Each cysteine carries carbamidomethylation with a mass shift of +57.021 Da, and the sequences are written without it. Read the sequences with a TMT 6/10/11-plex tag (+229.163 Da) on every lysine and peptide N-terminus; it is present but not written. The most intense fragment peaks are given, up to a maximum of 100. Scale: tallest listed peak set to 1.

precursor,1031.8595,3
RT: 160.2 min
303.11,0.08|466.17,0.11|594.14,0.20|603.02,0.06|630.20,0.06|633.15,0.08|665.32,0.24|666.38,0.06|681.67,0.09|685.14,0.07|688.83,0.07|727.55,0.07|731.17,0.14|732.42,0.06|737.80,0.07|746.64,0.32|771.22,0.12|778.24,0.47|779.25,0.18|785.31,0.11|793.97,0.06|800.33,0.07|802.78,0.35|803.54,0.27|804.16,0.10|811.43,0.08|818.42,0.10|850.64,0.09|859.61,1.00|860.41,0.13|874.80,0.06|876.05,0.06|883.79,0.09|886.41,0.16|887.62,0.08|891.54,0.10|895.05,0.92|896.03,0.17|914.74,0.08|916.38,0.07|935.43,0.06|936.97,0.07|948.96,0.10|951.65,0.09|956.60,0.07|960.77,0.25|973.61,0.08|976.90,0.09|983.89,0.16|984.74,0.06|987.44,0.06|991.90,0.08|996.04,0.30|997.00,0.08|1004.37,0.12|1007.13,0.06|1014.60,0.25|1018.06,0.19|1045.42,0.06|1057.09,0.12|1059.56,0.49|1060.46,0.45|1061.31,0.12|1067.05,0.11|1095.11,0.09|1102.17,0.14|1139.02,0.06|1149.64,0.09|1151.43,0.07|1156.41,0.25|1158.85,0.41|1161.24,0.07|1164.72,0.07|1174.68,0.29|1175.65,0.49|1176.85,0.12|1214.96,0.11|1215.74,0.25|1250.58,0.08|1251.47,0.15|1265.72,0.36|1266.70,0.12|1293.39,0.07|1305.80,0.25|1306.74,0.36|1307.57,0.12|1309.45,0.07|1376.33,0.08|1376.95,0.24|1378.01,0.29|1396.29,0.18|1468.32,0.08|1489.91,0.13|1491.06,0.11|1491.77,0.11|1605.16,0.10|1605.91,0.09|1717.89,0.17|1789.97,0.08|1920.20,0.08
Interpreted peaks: 303.11 [y(2)], 466.17 [y(3)], 594.14 [y(4)], 665.32 [y(5)], 778.24 [y(6)], 891.54 [y(7)], 1059.56 [y(9)], 1174.68 [y(10)], 688.83 [y(12)++], 1489.91 [y(13)], 1045.42 [y(18)++], 1376.33 [y(24)++], 630.20 [b(4)], 818.42 [b(6)], 1004.37 [b(7)], 1151.43 [b(8)], 1265.72 [b(9)], 1491.77 [b(11)], 746.64 [b(11)++], 802.78 [b(12)++], 1717.89 [b(13)], 859.61 [b(13)++], 895.05 [b(14)++], 1920.20 [b(15)], 960.77 [b(15)++], 1018.06 [b(16)++], 1102.17 [b(18)++], 1158.85 [b(19)++], 1214.96 [b(20)++], 1250.58 [b(21)++], 1396.29 [b(23)++], 800.33 [b(6)-H2O], 850.64 [b(13)-H2O++], 951.65 [b(15)-H2O++], 1149.64 [b(19)-H2O++], 1305.80 [y(11) or b(22)-H2O++], 666.38 [y(5) isotope], 779.25 [y(6) isotope], 1266.70 [b(9) isotope], 1491.06 [y(13) isotope]
ID: ISAETSWM[+15.9949]NPELLAMDPAILAQYQR
Chance of being right: 0.99
Mods: oxidation on M8 | Calculated mass: 3092.5514 Da | Intensity explained: 52% | Bonds covered: 18 of 24 | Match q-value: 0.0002 | Protein match: Oligoendopeptidase F (PAPYR_8097, A0ABQ8UG04) | Neutral mass: 3092.557 Da | Residues whose order the peaks leave open: S2-E4, T5-S6, P10-E11, P17-A18, Q24-R25

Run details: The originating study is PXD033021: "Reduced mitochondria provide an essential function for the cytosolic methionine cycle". Biological source: Paratrimastix pyriformis. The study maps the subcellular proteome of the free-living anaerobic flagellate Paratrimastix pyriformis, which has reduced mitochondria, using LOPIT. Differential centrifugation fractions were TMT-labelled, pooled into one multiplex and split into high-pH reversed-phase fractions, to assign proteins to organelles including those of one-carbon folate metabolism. Sample conditions: material: cells; tmt channels: differential centrifugation subcellular fractions (LOPIT). The enzyme used for digestion was trypsin. The instrument in this experiment was Orbitrap Fusion; ions were fragmented by CID. Fragment masses are of low resolution, good to about 0.5 m/z.